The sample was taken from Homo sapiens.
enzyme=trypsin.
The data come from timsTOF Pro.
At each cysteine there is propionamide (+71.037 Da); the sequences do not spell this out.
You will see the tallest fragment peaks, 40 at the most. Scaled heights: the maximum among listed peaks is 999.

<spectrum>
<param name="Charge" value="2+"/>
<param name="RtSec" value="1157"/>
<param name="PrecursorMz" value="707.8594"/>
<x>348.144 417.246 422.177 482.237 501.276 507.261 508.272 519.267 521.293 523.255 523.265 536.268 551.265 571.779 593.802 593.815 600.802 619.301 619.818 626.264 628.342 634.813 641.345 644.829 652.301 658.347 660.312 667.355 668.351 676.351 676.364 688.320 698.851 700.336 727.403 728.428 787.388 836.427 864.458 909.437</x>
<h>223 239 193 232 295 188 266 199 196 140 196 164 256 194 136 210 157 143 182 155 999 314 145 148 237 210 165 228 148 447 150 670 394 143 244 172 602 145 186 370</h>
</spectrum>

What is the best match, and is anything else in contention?
LDNAHHVPGGGNVK (very high, 99%)

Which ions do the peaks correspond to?
  417.246 y4
  482.237 int(PGGGNV)
  501.276 y10++
  523.265 a5
  551.265 b5
  593.802 y12++
  628.342 y7
  634.813 b13++
  688.320 b6
  698.851 p-H2O++
  727.403 y8
  787.388 b7
  864.458 y9

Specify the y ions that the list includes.
y4, y7, y8, y9, y10 and y12.

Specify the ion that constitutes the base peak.
The ion observed at m/z 628.342 is y7. It represents the last 7 residues (PGGGNVK), charge 1+.

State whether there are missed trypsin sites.
None.

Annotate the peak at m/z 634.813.
Identity of m/z 634.813: b13++ - the first 13 residues (LDNAHHVPGGGNV), charge 2+.